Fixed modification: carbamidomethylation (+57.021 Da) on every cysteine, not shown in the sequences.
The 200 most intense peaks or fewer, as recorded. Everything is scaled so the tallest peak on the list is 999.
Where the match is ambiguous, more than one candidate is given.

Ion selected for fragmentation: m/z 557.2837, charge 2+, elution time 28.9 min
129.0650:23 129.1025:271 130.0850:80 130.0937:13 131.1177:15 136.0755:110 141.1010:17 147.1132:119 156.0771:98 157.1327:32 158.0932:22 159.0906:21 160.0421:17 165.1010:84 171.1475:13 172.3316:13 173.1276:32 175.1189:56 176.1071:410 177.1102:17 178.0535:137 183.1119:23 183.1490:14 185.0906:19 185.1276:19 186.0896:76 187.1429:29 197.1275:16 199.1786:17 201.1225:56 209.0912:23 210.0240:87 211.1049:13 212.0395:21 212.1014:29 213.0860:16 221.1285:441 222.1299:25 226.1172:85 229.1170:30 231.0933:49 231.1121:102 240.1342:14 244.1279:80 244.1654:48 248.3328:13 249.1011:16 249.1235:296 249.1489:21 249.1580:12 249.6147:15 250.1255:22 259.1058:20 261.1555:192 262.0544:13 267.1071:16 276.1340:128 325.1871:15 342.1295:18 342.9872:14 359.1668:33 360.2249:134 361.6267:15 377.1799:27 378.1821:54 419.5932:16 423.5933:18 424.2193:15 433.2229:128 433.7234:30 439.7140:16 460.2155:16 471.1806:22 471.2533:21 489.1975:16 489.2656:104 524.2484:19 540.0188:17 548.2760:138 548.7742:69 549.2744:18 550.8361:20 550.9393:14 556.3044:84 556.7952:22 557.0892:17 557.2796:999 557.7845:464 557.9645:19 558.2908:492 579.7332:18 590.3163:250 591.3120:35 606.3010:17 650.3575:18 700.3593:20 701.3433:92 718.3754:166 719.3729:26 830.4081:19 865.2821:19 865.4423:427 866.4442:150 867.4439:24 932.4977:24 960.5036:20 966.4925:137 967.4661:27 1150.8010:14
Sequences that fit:
- FTFQTEVNK [99%]
Modified residues: none | Monoisotopic mass: 1112.5502 Da | Explained intensity: 70% | Cleavages seen: 8 of 8 | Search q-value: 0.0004 | Organism: Dictyostelium discoideum | Neutral mass: 1112.553 Da | Stretches of unproven order: none
Matched peaks: 147.1132 y1 +K | 261.1555 y2 +N | 360.2249 y3 +V | 489.2656 y4 +E | 590.3163 y5 +T | 718.3754 y6 +Q | 865.4423 y7 +F | 433.2229 y7 2+ | 966.4925 y8 +T | 249.1235 b2 +FT | 524.2484 b4 +FQ | 129.1025 y1-H2O | 130.0850 y1-NH3 | 244.1279 y2-NH3 | 471.2533 y4-H2O | 700.3593 y6-H2O | 701.3433 y6-NH3 | 424.2193 y7-H2O 2+ | 231.1121 b2-H2O | 378.1821 b3-H2O | 221.1285 a2 | 548.2760 precursor-H2O 2+ | 557.2796 precursor 2+ | 201.1225 int. EV-CO | 229.1170 int. EV | 276.1340 int. FQ | 377.1799 int. TFQ | 222.1299 a2 isotope | 433.7234 y7 2+ isotope | 548.7742 precursor-H2O 2+ isotope | 549.2744 precursor-H2O 2+ 2nd isotope | 557.7845 precursor 2+ isotope | 558.2908 precursor 2+ 2nd isotope | 719.3729 y6 isotope | 866.4442 y7 isotope | 867.4439 y7 2nd isotope

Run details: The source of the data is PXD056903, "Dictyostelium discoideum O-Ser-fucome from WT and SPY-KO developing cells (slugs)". The sample analysed here came from Dictyostelium discoideum. Sample details: strain: AX3; genotype: wild type; treatment: immunoprecipitation with anti-O-Ser-fucose antibody; extract: anti-FOS immunoprecipitate. Digestion: trypsin. The mass spectrometer used was Q Exactive Plus, with HCD as the fragmentation method.